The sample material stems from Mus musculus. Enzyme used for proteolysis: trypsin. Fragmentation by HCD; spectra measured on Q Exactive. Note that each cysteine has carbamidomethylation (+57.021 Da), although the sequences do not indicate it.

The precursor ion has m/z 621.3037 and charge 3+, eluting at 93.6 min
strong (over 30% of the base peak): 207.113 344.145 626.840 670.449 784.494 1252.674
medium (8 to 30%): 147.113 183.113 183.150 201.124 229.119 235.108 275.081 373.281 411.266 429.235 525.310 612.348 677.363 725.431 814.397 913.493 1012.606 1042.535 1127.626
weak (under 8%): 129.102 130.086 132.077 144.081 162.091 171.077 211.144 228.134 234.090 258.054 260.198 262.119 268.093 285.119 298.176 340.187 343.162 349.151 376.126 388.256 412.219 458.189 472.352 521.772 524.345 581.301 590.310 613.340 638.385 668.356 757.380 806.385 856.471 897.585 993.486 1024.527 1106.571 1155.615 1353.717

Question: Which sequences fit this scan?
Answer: SFNCTPIEGMLSHQLK
ID confidence: 99%
Alternative assignments: none

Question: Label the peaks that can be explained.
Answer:
* 129.102 = y1-H2O
* 130.086 = y1-NH3
* 147.113 = y1
* 183.113 = internal LS-H2O
* 183.150 = internal PI-CO
* 201.124 = internal LS
* 207.113 = a2
* 211.144 = internal PI
* 235.108 = b2
* 260.198 = y2
* 262.119 = internal FN
* 275.081 = internal NC
* 340.187 = internal PIE
* 349.151 = b3
* 376.126 = internal NCT
* 388.256 = y3
* 521.772 = y9++
* 525.310 = y4
* 612.348 = y5
* 626.840 = y11++
* 668.356 = y12-H2O++
* 677.363 = y12++
* 725.431 = y6
* 757.380 = y13++
* 814.397 = y14++
* 856.471 = y7
* 913.493 = y8
* 1024.527 = y9-H2O
* 1042.535 = y9
* 1155.615 = y10
* 1252.674 = y11
* 1353.717 = y12

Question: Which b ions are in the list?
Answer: b2 and b3.

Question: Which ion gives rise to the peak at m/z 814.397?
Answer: Assignment for m/z 814.397: y14++, i.e. the last 14 residues (NCTPIEGMLSHQLK), charge 2+.

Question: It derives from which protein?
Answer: Proliferation-associated protein 2G4 (Pa2g4, P50580), residues 176 to 191.